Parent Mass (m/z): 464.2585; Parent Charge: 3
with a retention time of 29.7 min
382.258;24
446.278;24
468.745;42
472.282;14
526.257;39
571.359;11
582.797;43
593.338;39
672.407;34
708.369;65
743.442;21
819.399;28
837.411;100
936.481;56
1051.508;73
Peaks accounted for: 446.278: y4 | 468.745: y8++ | 526.257: y9++ | 582.797: y10++ | 593.338: y5 | 708.369: y6 | 819.399: y7-H2O | 837.411: y7 | 936.481: y8 | 1051.508: y9
Top candidate: LILDVEDFKNGK - 99%
Molecular formula: C63H103N15O20; Intensity explained: 83%; Backbone bonds with an ion: 7 of 11; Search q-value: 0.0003; Precursor neutral mass: 1389.754 Da; Residues the ladder does not order: K9-K12

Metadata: Derived from Arabidopsis thaliana. Strep-Tactin XT affinity purification, SDS-PAGE, 6 gel slices per lane, in-gel trypsin digestion, nanoLC C18 100 min gradient, Q Exactive data-dependent MS/MS. Experimental condition: material: rosette leaf, StrepTactin affinity eluate. Proteolytic enzyme: trypsin. Recorded on Q Exactive.